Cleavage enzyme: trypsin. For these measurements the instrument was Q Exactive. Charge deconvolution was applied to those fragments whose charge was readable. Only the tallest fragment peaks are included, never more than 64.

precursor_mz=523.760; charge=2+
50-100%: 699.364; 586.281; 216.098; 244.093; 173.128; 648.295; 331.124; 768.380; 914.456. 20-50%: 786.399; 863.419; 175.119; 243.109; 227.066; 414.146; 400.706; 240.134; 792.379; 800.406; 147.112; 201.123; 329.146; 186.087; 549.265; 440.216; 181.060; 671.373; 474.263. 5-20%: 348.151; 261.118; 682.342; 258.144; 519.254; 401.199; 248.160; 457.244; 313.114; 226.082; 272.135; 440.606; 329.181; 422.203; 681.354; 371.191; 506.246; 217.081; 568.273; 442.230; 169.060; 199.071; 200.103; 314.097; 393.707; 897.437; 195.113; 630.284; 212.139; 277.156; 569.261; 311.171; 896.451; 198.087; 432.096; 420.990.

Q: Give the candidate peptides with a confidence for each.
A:
1. KEAQELSQN 99%

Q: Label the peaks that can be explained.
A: 699.364: b6, 586.281: b5, 216.098: int. SQ, 244.093: y2-NH3, 173.128: int. LS-CO, 331.124: y3-NH3, 768.380: b7-H2O, 914.456: b8, 786.399: b7, 243.109: y2-H2O, 240.134: b2-H2O, 201.123: int. LS, 329.146: int. EAQ, 440.216: b4-NH3, 671.373: a6, 348.151: y3, 261.118: y2, 682.342: b6-NH3, 258.144: b2, 457.244: b4, 329.181: b3, 681.354: b6-H2O, 371.191: int. QEL, 568.273: b5-H2O, 442.230: int. AQEL, 200.103: int. AQ, 393.707: b7++, 897.437: b8-NH3, 569.261: b5-NH3, 311.171: b3-H2O, 896.451: b8-H2O, 198.087: int. SQ-H2O

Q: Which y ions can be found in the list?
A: y2 and y3.

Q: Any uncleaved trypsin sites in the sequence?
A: It contains 1, located after K1.

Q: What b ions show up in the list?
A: b2, b3, b4, b5, b6, b7 and b8.